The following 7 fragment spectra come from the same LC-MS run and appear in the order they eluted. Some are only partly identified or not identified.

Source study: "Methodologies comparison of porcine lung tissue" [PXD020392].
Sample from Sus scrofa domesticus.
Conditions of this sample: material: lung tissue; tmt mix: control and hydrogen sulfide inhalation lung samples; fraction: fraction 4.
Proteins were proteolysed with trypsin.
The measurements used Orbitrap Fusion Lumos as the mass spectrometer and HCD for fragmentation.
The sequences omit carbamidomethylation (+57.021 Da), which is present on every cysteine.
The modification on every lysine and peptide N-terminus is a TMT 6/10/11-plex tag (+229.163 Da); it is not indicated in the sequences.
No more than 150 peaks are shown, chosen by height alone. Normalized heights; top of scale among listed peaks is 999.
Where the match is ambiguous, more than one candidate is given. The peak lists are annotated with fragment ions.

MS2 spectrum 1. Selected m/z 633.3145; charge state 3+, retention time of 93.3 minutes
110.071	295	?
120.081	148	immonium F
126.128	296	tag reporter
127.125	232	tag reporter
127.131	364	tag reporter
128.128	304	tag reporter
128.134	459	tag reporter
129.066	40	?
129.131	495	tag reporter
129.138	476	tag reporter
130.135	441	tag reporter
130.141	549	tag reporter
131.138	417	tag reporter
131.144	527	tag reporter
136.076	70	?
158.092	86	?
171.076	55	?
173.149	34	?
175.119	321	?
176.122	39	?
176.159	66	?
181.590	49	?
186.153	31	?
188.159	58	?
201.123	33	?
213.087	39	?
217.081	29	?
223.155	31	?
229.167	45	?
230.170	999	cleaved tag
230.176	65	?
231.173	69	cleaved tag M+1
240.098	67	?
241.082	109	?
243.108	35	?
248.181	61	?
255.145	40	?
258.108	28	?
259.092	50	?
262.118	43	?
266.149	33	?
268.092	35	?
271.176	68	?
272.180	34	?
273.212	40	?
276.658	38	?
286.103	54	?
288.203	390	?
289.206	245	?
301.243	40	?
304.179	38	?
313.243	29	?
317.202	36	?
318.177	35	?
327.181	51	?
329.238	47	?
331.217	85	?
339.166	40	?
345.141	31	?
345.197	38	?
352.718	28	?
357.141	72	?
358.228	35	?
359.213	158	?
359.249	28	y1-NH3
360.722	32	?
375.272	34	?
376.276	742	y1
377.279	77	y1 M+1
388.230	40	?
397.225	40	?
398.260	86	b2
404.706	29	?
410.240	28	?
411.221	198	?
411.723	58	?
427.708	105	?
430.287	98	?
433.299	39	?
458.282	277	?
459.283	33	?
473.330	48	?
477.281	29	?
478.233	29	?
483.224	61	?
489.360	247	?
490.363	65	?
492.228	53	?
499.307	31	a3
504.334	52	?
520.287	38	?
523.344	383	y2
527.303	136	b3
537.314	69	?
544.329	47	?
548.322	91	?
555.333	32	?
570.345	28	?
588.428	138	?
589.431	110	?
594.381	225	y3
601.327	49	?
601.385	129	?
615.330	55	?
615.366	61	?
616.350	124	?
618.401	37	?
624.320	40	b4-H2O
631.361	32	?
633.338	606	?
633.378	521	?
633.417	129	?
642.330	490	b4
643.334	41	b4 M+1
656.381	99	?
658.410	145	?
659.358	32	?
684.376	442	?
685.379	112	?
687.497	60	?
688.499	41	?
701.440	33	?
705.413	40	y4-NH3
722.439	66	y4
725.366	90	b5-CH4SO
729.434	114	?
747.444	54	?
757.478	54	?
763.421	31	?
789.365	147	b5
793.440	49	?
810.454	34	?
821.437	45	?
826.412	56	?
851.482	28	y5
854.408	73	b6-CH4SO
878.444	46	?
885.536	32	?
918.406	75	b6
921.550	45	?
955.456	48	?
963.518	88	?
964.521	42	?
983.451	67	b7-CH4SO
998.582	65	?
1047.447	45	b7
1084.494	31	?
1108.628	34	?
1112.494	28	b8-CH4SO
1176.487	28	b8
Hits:
  PAEDM(ox)EEEQAFK	near certain, 99%
Explained intensity: 49% | Precursor neutral mass: 1896.922 Da

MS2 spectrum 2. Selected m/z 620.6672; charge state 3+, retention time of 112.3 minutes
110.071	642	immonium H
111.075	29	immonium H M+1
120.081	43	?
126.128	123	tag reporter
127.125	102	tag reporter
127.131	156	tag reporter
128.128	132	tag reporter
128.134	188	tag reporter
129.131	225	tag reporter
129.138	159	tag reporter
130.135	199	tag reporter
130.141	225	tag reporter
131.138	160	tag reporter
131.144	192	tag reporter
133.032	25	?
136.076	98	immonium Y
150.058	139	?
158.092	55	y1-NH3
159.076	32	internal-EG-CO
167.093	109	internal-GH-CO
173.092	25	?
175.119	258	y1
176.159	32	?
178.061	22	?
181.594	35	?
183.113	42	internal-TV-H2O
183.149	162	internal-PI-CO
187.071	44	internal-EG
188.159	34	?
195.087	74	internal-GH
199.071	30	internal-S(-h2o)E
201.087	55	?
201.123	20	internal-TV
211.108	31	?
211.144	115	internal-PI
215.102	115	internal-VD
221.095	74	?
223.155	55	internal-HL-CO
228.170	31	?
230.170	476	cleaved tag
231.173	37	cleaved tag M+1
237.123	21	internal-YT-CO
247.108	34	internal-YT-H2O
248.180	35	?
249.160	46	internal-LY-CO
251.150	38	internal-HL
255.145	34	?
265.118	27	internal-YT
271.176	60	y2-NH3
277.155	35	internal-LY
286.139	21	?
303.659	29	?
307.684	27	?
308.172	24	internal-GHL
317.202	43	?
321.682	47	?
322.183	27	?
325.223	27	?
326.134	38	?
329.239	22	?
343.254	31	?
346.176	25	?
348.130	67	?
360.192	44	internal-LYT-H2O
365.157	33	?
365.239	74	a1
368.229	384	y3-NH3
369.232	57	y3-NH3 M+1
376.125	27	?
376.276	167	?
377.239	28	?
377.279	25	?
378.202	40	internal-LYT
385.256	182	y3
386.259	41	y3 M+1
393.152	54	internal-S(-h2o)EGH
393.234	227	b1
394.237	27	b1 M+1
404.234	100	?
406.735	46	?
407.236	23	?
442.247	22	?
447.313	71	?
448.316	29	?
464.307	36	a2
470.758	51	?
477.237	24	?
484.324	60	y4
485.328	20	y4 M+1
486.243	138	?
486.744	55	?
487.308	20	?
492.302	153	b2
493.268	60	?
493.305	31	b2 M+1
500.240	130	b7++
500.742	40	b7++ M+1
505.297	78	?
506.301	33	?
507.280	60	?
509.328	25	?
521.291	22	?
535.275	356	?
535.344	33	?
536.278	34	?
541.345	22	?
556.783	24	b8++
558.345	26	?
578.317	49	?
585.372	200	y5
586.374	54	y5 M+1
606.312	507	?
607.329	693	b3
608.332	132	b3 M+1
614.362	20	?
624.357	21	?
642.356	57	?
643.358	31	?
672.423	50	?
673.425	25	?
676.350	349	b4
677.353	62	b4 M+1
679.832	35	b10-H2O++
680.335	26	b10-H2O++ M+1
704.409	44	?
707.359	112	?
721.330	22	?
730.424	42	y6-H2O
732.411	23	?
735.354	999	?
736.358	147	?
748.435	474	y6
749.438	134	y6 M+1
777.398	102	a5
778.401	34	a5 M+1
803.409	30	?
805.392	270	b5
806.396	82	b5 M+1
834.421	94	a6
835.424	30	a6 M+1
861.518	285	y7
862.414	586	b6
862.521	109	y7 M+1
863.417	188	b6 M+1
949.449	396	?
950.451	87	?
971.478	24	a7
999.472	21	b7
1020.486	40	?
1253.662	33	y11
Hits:
  YVDS(-h2o)EGHLYTVPIR	likely, 80%
  YVDSE(-h2o)GHLYTVPIR	long shot, 5%
Localization is not certain.
Precursor neutral mass: 1858.980 Da

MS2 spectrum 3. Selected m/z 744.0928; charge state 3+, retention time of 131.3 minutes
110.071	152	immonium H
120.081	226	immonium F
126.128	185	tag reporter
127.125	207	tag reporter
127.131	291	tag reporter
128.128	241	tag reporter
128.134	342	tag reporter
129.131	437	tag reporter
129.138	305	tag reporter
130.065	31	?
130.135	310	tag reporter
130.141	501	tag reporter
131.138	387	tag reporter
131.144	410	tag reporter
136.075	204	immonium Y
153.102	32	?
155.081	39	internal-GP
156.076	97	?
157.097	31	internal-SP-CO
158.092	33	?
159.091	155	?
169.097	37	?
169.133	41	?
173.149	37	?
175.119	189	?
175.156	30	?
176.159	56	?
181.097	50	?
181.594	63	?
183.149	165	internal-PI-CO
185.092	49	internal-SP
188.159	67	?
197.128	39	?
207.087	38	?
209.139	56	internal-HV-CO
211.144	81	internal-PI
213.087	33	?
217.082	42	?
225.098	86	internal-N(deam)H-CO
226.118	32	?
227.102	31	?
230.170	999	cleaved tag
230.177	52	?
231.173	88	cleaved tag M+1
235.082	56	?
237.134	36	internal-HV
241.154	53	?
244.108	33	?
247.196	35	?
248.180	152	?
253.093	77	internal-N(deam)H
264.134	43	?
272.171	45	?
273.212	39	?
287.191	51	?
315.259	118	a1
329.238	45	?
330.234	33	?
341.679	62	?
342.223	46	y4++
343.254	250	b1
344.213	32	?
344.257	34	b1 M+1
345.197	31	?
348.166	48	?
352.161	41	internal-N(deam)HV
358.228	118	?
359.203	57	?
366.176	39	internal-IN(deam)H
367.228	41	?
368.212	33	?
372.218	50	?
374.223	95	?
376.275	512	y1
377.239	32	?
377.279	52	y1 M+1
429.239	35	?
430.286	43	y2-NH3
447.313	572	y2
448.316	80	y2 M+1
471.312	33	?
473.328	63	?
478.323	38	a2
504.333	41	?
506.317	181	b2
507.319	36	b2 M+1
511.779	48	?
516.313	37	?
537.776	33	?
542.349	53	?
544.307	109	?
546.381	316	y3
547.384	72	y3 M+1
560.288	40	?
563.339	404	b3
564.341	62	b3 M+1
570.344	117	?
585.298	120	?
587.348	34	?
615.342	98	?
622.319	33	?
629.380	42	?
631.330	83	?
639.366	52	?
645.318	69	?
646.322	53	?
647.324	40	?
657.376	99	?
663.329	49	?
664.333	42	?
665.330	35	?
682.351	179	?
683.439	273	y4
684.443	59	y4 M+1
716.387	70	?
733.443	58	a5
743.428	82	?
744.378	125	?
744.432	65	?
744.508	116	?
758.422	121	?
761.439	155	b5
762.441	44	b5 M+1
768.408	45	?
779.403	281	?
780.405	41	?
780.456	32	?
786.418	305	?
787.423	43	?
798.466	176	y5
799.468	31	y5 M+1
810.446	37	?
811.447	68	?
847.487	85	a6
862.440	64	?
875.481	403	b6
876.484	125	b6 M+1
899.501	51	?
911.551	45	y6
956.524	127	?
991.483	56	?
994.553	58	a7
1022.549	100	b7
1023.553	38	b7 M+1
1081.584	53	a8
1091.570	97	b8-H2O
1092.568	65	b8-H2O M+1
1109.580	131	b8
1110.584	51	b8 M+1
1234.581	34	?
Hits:
  LYGPTNFSPIIN(deam)HVAK	very likely, 90%
Explained intensity: 65% | Precursor neutral mass: 2229.257 Da

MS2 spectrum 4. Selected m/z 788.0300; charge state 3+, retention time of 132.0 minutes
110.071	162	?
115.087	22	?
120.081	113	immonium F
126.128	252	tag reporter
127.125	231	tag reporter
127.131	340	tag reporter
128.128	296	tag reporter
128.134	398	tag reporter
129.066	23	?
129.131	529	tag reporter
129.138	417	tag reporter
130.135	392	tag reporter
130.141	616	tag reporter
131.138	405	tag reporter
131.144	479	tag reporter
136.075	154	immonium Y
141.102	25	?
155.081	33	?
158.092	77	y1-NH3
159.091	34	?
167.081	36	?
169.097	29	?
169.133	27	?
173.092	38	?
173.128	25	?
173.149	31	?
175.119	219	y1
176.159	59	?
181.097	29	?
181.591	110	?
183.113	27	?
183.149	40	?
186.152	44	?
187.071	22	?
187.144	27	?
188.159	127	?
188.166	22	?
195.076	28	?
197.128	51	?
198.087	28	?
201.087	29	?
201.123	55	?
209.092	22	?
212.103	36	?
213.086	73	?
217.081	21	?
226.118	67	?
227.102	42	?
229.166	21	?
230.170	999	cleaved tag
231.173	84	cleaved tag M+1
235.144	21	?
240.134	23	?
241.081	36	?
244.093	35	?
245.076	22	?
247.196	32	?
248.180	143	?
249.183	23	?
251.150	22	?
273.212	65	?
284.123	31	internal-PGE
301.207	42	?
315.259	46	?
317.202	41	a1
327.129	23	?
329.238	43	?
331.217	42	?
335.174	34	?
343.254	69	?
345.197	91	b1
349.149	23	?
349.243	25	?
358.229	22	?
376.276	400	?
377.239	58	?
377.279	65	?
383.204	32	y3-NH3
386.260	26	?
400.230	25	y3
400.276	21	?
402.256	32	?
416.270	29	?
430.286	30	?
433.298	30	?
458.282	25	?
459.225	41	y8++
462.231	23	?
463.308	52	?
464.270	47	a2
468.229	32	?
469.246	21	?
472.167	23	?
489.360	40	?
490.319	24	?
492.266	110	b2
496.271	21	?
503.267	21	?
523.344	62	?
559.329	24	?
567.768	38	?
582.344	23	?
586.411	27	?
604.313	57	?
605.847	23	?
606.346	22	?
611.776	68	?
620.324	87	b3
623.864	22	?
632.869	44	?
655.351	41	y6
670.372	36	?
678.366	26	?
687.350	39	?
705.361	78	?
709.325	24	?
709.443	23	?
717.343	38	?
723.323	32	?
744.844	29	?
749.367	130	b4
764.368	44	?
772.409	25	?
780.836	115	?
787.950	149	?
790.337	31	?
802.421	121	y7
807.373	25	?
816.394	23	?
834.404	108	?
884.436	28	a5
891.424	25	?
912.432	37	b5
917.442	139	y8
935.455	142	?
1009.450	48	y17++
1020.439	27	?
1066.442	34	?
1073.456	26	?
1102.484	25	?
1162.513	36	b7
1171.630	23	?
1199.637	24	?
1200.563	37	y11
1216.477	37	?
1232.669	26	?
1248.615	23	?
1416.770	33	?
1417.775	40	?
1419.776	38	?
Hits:
  DFQEYVEPGEDFPASPQR with a sodium ion in place of a proton (+21.982 Da) (unlocalised)	very likely, 90%
Precursor neutral mass: 2361.068 Da

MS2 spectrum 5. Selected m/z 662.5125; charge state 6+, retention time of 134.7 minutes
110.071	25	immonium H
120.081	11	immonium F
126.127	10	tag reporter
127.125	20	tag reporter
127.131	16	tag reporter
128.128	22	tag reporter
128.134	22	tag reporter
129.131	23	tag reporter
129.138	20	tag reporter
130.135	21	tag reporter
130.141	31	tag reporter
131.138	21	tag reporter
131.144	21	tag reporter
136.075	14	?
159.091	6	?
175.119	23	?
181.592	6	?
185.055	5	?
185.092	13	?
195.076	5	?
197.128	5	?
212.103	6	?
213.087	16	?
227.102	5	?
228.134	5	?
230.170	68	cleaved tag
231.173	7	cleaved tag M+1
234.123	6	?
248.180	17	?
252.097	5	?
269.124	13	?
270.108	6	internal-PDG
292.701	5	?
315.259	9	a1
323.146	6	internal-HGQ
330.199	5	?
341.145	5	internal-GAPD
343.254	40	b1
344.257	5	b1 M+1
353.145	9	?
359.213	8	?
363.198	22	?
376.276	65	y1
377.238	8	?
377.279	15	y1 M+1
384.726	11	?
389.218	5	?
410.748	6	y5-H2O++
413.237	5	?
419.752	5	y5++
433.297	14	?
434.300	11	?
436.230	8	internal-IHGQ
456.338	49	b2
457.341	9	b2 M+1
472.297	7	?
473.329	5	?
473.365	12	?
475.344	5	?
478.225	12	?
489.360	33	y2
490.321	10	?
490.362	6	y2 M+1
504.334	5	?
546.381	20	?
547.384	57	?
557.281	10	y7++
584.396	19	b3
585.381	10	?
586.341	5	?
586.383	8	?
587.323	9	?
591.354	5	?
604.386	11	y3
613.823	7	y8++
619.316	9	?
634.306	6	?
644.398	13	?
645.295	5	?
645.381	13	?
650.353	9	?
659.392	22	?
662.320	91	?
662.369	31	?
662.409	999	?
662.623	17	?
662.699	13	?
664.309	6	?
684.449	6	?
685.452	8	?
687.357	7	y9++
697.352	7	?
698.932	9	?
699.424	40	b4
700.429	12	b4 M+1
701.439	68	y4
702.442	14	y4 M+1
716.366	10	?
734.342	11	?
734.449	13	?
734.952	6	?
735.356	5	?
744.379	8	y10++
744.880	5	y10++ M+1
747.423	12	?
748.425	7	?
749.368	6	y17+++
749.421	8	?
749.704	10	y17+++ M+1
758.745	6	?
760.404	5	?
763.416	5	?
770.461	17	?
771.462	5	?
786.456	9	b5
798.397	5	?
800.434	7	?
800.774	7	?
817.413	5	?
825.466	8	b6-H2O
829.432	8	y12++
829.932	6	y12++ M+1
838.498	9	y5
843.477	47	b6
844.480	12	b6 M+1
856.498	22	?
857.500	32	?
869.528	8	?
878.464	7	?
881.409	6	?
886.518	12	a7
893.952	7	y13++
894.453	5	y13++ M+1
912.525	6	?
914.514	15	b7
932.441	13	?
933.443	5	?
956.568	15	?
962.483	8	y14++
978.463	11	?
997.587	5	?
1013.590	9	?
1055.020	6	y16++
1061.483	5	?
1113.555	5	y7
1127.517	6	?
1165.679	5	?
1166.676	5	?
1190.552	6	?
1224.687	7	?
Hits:
  LLQDSGAPDGTLNVIHGQHEAVNFICDHPDIK isolated at M+1	near certain, 98%
Explained intensity: 33% | Precursor neutral mass: 3969.031 Da (M+1 peak)

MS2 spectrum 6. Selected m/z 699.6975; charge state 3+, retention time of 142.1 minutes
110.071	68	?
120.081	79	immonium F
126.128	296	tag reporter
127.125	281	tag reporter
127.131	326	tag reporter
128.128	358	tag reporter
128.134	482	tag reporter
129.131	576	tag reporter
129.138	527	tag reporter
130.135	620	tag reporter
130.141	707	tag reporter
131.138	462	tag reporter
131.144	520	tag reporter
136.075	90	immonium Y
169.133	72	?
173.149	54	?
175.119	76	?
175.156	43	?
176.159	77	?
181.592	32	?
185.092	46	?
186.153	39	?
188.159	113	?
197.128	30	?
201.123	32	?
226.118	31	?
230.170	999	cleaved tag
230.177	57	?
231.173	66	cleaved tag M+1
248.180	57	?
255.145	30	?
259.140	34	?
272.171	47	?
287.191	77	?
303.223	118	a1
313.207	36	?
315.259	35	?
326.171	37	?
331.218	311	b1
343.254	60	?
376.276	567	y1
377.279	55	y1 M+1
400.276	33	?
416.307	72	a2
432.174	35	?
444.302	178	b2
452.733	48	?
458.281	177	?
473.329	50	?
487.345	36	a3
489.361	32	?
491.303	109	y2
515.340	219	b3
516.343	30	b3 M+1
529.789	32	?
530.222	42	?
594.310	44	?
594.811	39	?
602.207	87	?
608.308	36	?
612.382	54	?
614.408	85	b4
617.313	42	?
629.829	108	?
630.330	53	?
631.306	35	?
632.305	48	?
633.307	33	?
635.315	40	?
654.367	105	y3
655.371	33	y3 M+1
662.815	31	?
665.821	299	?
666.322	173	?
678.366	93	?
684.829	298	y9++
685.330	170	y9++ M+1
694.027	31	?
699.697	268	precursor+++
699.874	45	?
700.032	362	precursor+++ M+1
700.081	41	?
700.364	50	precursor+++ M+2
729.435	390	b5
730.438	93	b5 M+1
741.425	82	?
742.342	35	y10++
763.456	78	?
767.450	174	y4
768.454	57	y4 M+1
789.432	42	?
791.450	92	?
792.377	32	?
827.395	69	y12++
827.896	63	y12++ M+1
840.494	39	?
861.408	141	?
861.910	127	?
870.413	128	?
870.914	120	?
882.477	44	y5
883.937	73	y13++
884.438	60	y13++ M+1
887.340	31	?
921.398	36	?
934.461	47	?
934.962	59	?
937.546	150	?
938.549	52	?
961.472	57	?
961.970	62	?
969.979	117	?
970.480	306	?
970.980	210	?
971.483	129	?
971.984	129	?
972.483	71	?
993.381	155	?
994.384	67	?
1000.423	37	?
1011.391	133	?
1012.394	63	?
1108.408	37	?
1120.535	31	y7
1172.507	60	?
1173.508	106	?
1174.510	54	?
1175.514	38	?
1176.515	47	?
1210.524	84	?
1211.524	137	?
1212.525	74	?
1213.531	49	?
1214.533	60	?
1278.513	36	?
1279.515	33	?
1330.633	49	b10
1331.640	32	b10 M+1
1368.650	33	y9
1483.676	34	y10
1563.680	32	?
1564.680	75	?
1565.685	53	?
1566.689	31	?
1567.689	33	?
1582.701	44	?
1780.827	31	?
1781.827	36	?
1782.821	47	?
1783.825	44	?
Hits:
  TIAVDFTSEDIYDK with a sodium ion in place of a proton (+21.982 Da); the site is not settled	very likely, 90%
Precursor neutral mass: 2096.071 Da

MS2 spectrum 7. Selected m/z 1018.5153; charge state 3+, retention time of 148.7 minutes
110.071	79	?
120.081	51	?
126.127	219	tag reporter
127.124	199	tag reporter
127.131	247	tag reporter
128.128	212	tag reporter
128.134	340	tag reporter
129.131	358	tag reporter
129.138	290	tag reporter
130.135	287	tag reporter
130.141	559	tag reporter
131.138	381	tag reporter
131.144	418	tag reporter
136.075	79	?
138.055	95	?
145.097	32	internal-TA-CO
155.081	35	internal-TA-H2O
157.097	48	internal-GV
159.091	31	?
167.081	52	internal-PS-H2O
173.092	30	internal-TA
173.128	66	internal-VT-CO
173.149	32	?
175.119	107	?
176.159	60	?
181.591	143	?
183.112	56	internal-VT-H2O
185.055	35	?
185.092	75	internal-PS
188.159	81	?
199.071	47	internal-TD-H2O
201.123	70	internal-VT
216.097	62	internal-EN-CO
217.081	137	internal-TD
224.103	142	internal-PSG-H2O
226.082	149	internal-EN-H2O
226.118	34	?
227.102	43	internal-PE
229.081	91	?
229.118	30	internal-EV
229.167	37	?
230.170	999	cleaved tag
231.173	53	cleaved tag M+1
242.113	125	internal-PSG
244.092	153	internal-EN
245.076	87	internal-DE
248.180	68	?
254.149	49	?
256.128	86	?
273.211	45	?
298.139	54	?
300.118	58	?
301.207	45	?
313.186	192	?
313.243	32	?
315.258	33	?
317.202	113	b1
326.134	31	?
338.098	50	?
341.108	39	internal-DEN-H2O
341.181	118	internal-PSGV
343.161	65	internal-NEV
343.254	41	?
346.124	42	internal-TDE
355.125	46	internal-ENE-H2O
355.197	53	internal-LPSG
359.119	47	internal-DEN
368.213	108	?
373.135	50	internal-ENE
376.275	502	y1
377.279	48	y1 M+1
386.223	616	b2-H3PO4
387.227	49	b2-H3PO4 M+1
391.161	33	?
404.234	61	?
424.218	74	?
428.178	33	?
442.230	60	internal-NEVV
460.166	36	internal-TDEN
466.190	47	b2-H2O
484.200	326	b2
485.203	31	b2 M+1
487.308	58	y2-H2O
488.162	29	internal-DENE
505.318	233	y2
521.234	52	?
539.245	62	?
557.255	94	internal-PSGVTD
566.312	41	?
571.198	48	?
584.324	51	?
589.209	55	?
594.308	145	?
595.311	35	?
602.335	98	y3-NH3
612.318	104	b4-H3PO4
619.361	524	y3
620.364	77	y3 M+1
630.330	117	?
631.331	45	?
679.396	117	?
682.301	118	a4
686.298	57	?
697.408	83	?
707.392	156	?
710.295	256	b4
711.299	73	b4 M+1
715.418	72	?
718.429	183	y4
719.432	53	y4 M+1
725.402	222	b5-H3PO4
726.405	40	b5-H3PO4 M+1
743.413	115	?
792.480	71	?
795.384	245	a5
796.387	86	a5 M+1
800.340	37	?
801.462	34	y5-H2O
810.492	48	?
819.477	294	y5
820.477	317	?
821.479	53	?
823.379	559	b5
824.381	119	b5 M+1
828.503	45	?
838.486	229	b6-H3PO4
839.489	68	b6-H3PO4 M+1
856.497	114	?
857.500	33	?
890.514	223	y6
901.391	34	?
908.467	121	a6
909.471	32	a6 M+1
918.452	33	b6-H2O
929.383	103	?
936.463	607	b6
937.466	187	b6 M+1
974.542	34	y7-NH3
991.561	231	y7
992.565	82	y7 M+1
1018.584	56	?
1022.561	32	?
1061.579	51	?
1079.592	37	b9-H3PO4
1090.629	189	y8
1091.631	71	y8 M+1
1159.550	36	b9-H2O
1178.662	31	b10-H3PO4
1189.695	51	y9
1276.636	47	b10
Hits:
  SS(ph)PEILPSGVTDENEVVTATVNEK	near certain, 98%
Explained intensity: 77% | Precursor neutral mass: 3052.524 Da